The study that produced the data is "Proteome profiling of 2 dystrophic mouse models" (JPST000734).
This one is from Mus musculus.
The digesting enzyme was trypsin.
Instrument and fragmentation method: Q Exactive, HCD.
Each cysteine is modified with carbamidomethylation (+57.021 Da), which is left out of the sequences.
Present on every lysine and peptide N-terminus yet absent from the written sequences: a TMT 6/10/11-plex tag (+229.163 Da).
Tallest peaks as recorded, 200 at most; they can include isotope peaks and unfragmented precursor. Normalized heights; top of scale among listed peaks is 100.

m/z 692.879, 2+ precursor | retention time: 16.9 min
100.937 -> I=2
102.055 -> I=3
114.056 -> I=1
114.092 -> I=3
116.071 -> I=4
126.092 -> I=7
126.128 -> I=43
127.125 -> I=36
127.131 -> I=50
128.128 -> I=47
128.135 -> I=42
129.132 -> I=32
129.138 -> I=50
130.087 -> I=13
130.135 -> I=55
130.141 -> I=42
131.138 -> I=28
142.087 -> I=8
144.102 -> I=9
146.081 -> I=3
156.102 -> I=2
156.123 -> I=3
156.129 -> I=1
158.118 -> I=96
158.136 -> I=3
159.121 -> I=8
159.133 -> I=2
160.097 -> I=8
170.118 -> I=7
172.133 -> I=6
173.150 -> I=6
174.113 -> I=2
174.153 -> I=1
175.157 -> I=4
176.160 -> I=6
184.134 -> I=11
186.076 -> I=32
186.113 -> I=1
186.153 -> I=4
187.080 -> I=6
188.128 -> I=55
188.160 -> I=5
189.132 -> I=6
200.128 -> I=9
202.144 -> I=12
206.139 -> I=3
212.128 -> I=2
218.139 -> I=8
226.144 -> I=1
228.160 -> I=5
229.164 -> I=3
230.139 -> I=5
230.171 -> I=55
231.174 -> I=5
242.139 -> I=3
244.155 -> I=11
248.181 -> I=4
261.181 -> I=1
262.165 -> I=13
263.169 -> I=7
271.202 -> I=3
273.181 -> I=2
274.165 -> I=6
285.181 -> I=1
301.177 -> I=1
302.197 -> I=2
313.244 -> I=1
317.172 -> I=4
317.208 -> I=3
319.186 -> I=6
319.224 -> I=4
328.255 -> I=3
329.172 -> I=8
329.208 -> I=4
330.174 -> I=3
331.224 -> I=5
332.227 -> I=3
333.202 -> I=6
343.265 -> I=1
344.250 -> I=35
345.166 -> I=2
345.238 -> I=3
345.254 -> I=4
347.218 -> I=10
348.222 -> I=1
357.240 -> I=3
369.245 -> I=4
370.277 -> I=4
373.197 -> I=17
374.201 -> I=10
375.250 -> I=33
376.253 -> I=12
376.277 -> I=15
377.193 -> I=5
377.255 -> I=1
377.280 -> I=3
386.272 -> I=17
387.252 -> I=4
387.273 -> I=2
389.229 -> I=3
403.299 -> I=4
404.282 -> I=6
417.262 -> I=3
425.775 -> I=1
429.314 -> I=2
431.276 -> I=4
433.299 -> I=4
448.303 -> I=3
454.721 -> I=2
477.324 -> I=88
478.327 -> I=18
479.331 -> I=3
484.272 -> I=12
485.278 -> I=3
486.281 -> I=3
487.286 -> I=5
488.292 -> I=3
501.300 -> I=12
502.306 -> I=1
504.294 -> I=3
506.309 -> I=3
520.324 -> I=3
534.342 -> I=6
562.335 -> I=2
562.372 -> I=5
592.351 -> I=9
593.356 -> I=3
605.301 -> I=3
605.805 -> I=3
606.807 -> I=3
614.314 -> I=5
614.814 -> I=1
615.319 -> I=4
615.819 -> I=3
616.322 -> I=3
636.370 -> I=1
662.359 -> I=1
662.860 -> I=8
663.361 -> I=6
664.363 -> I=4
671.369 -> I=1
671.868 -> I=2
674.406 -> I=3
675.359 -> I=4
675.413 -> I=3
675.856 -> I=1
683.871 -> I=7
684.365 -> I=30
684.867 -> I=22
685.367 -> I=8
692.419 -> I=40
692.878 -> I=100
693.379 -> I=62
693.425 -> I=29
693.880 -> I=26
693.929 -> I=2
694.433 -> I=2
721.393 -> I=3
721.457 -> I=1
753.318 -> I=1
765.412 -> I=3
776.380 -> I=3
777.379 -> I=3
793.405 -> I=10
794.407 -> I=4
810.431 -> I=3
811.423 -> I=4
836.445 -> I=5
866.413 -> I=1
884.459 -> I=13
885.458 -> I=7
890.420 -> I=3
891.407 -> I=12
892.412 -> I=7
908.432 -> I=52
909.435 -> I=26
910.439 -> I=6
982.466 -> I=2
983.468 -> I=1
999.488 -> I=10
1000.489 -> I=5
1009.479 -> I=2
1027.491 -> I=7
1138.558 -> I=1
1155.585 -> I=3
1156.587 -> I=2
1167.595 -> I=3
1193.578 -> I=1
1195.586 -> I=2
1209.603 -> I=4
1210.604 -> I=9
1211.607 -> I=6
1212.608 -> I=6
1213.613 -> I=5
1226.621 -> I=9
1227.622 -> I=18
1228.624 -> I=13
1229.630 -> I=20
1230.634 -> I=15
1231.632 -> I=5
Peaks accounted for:
precursor^2 692.878
y2 477.324
precursor^2+i 693.379
tag ion 230.171
reporter ion 130.135
b5 908.432
reporter ion 127.131
reporter ion 129.138
reporter ion 128.128
reporter ion 126.128
reporter ion 128.135
reporter ion 130.141
reporter ion 127.125
reporter ion 129.132
precursor-NH3^2 684.365
reporter ion 131.138
precursor^2+2i 693.880
b5+i 909.435
precursor-NH3^2+i 684.867
y2+i 478.327
b1 386.272
y1 376.277
y5 884.459
b5-NH3 891.407
b2 501.300
b2-NH3 484.272
y6 999.488
b4 793.405
y3 592.351
precursor-NH3^2+2i 685.367
y5+i 885.458
b5-NH3+i 892.412
precursor-H2O^2 683.871
b5+2i 910.439
tag ion+i 231.174
y6+i 1000.489
b4+i 794.407
y4 721.393
b4-NH3 776.380
b5-H2O 890.420
a4 765.412
y2+2i 479.331
b4-NH3+i 777.379
y3+i 593.356
b2-NH3+i 485.278
Imm-E 102.055
y1+i 377.280
b6 1009.479
b1+i 387.273
b5^2 454.721
y6-NH3 982.466
b2+i 502.306
y6-NH3+i 983.468
a3 636.370
Proposed sequence: RDYEDTK (99%)
Molecular formula: C54[13C]8H99N13[15N]2O20 | Calculated monoisotopic mass: 1383.7400 Da | Intensity explained: 53% | Bond coverage: 6 of 6 | From protein: Nebulin (Neb, A0A571BF58) | Location: 5259-5265 | Taxon: Mus musculus | Order not shown by the fragments: none